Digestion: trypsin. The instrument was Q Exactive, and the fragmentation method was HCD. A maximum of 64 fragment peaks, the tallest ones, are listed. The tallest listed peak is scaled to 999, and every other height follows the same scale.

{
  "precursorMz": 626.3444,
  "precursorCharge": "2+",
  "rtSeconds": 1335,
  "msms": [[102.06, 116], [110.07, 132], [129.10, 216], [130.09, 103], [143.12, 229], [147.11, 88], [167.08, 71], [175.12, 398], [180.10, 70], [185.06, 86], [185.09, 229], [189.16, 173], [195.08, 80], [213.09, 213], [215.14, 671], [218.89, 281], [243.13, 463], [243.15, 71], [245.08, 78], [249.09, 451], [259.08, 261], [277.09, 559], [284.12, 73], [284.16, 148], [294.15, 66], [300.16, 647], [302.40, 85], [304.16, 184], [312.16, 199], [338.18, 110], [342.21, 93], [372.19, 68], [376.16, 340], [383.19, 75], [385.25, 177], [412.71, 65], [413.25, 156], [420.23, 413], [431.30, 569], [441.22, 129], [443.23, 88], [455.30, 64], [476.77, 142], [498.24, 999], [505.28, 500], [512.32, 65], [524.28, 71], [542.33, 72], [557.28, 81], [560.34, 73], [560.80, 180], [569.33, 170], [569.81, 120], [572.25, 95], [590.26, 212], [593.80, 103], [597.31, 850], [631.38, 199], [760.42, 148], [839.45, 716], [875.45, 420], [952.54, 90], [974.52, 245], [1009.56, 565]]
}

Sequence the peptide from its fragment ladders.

The precursor at m/z 626.3444, charge 2+, has a neutral mass of 1250.674 Da.

y ladder as read from the C-terminus, with water plus a proton (19.018) as the base:
y1 175.12: +156.10 = R
y2 304.16: +129.04 = E
y3 441.22: +137.06 = H
y4 498.24: +57.02 = G
y5 597.31: +99.07 = V
y 839.45: +242.14 = perhaps E + L/I, or K + N (order unknown)
y 952.54: +113.09 = L/I
y 1009.56: +57.02 = G
Interval from the last y ion to the full peptide (MH+): 242.12 = perhaps E + L/I, or K + N (order unknown)

b ladder from the N-terminus, baseline proton = 1.007:
b2 243.13: +242.12 = perhaps E + L/I, or K + N (order unknown)
b3 300.16: +57.03 = G

Combined: <242.12>GL<242.14>VGHER. These steps give only the mass of each gap. L stands for leucine or isoleucine, which have the same mass.

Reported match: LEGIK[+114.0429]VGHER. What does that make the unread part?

Gap 242.12 -> LE (242.127)
Gap 242.14 -> K[+114.0429] (242.138)
Calculated mass 1250.673 Da; observed 1250.674 Da.

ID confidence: 99%
Peak assignments: {"immonium E": 102.06, "immonium H": 110.07, "y1": 175.12, "a2": 215.14, "b2": 243.13, "b3": 300.16, "y2": 304.16, "internal K[+114.0429]V": 342.21, "internal GIK[+114.0429]": 413.25, "y6^2": 420.23, "y3": 441.22, "internal IK[+114.0429]V": 455.30, "y7^2": 476.77, "y4": 498.24, "y8^2": 505.28, "internal GIK[+114.0429]V": 512.32, "y9-H2O^2": 560.80, "y9^2": 569.81, "y5": 597.31, "y6": 839.45, "y7": 952.54, "y8": 1009.56}